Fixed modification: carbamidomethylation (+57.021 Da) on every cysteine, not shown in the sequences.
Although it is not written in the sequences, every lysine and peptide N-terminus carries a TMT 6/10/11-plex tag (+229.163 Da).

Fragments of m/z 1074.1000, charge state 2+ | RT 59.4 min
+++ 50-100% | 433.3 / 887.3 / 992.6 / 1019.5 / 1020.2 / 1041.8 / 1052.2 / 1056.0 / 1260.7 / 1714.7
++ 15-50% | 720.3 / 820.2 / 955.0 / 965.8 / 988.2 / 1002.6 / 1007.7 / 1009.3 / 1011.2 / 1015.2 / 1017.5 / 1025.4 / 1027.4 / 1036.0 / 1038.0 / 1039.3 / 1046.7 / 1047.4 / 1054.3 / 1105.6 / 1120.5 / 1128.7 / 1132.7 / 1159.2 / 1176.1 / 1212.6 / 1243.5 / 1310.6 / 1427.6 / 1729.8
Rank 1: TSPGSLDQITVVTADGK - fairly high, 90%
Elemental formula: C87[13C]8H161N21[15N]2O32; Error: -1.5 ppm; Matched intensity: 42%; Protein: Ribosome-recycling factor, mitochondrial (MRRF, A0A8D0KEA5); Neutral mass: 2146.185 Da; Order not fixed by the main ion series: T1-S2, P3-D7, T10-V12, T13-D15, G16-K17
What each peak is:
| m/z | ion |
|---|---|
| 887.3 | b7 |
| 1714.7 | b15 |
| 1260.7 | y10 |
| 1019.5 | y8 |
| 433.3 | y2 |
| 1015.2 | b8 |
| 1128.7 | b9 |
| 1427.6 | b12 |
| 1002.6 | y8-NH3 |
| 720.3 | y5 |
| 1729.8 | y15 |
| 1212.6 | b10-NH3 |
| 1310.6 | b11-H2O |
| 1132.7 | y9 |
| 1243.5 | y10-NH3 |

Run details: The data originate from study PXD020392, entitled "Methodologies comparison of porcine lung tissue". Material from Sus scrofa domesticus was analysed. The sample: material: lung tissue; tmt mix: control and hydrogen sulfide inhalation lung samples; fraction: fraction 4. The digesting enzyme was trypsin. The mass spectrometer used was Orbitrap Fusion Lumos, with CID as the fragmentation method. Fragments were measured at unit resolution, so match them within 0.5 m/z.